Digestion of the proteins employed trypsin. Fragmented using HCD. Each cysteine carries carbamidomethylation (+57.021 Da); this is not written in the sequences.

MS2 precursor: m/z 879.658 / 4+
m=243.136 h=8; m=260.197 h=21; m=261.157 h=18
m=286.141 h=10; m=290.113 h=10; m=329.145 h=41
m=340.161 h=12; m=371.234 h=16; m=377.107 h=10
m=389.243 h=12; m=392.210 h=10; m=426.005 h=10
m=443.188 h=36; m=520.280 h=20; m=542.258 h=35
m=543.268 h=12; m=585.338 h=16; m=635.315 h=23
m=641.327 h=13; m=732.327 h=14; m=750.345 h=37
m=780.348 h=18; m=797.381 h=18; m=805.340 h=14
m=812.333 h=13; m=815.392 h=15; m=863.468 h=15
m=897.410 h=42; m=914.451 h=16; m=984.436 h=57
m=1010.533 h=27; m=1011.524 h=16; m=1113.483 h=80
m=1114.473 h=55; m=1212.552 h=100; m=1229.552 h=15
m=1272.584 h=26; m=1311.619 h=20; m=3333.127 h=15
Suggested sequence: NDVNVSSVVDADGLIEGNYDQVVESFDDMELK
Chance of being right: 99%
Modifications: none
Calculated mass: 3514.5934 Da
Explained intensity: 69%
Neutral mass: 3514.603 Da
Ion assignments: 243.136: int IE, 260.197: y2, 286.141: int VDA, 329.145: b3, 371.234: y3-H2O, 389.243: y3, 443.188: b4, 520.280: y4, 542.258: b5, 635.315: y5, 732.327: y6-H2O, 750.345: y6, 797.381: b8-H2O, 815.392: b8, 897.410: y7, 914.451: b9, 984.436: y8, 1113.483: y9, 1212.552: y10, 1272.584: b13, 1311.619: y11